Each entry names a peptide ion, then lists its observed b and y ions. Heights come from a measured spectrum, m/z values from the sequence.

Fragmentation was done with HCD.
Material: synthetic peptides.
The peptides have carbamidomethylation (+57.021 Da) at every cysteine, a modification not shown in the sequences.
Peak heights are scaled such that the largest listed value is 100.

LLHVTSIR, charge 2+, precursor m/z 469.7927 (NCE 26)
175.12	2	y1
227.18	3	b2
356.71	100	y6++
364.23	16	b3
375.24	2	y3
413.25	14	y7++
463.30	3	b4
476.28	17	y4
564.35	1	b5
575.35	24	y5
651.38	1	b6
712.41	18	y6
764.47	1	b7
825.49	1	y7

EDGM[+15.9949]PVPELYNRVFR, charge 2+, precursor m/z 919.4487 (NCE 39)
175.12	100	y1
245.08	15	b2
302.10	55	b3
322.19	16	y2
421.26	20	y3
449.13	7	b4
484.28	31	y7++
597.32	75	y9++
691.40	6	y5
695.39	41	y11++
967.55	7	y7
1193.64	37	y9

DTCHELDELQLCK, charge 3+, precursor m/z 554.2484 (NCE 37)
147.11	73	y1
217.08	13	b2
307.14	100	y2
420.23	50	y3
514.17	23	b4
548.29	35	y4
643.21	45	b5
661.37	29	y5
756.30	20	b6
790.41	11	y6
871.33	37	b7
905.44	11	y7
1000.37	33	b8

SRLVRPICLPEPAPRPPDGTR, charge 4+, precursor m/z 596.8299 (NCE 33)
175.12	8	y1
244.14	2	b2
306.70	4	b5++
321.66	3	y6++
333.19	29	y3
411.77	1	b7++
430.56	1	y12+++
448.24	3	y8++
456.29	1	b4
491.78	3	b8++
532.29	100	y10++
545.27	2	y5
548.33	5	b9++
581.67	11	b15+++
642.32	12	y6
645.33	17	y12++
661.37	82	b11++
684.71	33	b18+++
701.88	3	y13++
703.72	2	b19+++
714.39	8	y19+++
737.40	4	b20+++
745.42	8	b13++
781.89	2	y14++
838.43	1	y15++
886.96	2	y16++

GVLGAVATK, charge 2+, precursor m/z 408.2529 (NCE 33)
147.11	60	y1
157.10	37	b2
248.16	55	y2
270.18	5	b3
319.20	49	y3
327.20	5	b4
418.27	15	y4
489.30	21	y5
546.32	100	y6
659.41	48	y7

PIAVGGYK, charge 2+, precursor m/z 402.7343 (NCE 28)
147.11	7	y1
211.14	22	b2
282.18	10	b3
310.18	4	y2
354.21	1	y7++
367.20	3	y3
381.25	2	b4
424.22	16	y4
495.29	1	b6
523.29	14	y5
594.32	100	y6
658.36	1	b7
707.41	34	y7

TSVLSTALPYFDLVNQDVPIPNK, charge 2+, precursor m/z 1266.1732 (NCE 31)
189.09	4	b2
261.16	8	y2
288.16	18	b3
358.21	100	y3
401.24	11	b4
488.27	5	b5
568.35	48	y5
660.36	13	b7
667.41	16	y6
773.44	11	b8
782.44	6	y7
910.50	7	y8
1024.54	19	y9
1123.61	5	y10
1236.69	10	y11
1351.72	8	y12
1498.79	7	y13
1758.91	88	y15
1871.99	12	y16
1943.03	5	y17

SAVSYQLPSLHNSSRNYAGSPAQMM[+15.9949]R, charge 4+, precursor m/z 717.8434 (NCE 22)
159.08	20	b2
175.12	1	y1
258.14	19	b3
345.18	8	b4
375.18	6	y6++
418.69	1	y7++
508.24	2	b5
581.25	3	y4
592.31	1	b11++
636.30	3	b6
659.33	1	b18+++
678.33	24	b19+++
699.32	4	y12++
707.33	33	y19+++
707.34	33	b20+++
745.02	18	y20+++
786.36	2	y14++
787.71	22	y21+++
836.38	2	y7
842.07	32	y22+++
843.38	3	y15++
849.74	4	b24+++
871.08	100	y23+++
904.10	28	y24+++
911.91	3	y16++
1060.49	16	y19++
1060.51	16	b20++
1117.03	3	y20++

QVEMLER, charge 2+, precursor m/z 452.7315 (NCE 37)
175.12	71	y1
228.13	4	b2
304.16	33	y2
339.17	13	y5++
357.18	1	b3
417.25	52	y3
548.29	57	y4
677.33	100	y5
776.40	12	y6

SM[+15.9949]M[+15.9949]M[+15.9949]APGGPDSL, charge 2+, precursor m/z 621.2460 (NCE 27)
132.10	4	y1
219.13	23	y2
235.07	5	b2
382.11	8	b3
431.21	19	y4
488.24	9	y5
529.15	17	b4
545.26	5	y6
600.18	72	b5
642.31	100	y7
697.24	5	b6
713.35	11	y8
754.26	15	b7
811.28	39	b8
1023.36	6	b10
1110.39	4	b11

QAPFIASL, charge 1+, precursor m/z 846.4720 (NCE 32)
200.10	40	b2
219.13	35	y2
290.17	12	y3
297.16	47	b3
403.26	11	y4
444.22	39	b4
550.32	6	y5
557.31	47	b5
628.35	19	b6
647.38	100	y6
715.38	12	b7